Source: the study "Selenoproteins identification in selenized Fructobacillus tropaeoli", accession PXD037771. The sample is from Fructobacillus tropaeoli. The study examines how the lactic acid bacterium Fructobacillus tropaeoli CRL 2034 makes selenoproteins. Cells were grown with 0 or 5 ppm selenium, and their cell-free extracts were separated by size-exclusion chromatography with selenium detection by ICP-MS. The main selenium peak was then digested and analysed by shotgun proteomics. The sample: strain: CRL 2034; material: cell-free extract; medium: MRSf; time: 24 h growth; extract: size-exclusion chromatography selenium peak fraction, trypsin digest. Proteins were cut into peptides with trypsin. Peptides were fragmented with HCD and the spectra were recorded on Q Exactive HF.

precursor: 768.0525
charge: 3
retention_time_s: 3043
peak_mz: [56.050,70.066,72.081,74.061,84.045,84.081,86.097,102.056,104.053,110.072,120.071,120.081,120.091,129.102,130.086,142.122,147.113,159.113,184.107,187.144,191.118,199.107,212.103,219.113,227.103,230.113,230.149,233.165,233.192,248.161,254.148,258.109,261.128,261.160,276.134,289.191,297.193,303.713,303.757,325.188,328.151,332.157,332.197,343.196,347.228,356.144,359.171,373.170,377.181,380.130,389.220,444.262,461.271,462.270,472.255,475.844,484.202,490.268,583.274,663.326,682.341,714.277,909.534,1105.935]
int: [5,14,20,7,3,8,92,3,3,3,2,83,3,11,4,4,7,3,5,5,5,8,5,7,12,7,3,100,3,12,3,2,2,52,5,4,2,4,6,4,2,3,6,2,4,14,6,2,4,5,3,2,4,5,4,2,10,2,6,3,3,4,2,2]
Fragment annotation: y1 at 147.113, y1²⁺ at 74.061, y2 at 248.161, y3 at 347.228, y4 at 461.271, y6 at 663.326, b2 at 261.160, b3 at 332.197, b4 at 389.220, b5 at 490.268, y1-H2O at 129.102, y1-NH3 at 130.086, y2-H2O at 230.149, b5-H2O at 472.255, a2 at 233.165, a5 at 462.270, int(FA-CO) at 191.118, int(TP) at 199.107, int(AGT-H2O) at 212.103, int(FA) at 219.113, int(PE) at 227.103, int(AGT) at 230.113, int(EQ) at 258.109, int(FAG) at 276.134, int(TPE) at 328.151, int(PEE) at 356.144, int(FAGT) at 377.181, int(PEEQ) at 484.202, int(PEEQV) at 583.274, int(PEEQVV) at 682.341, imm(P) at 70.066, imm(V) at 72.081, imm(E-H2O) at 84.045, imm(K-NH3) at 84.081, imm(L/I) at 86.097, imm(E) at 102.056, imm(M) at 104.053, imm(H) at 110.072, imm(F) at 120.081
Ranking:
1. LFAGTPEEQVVLMSHSDNVTK | 90%
PTMs: none
Molecular formula: C100H160N26O34S
Calculated monoisotopic mass: 2301.1311 Da
Precursor error: +2.0 ppm
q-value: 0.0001
Measured neutral mass: 2301.136 Da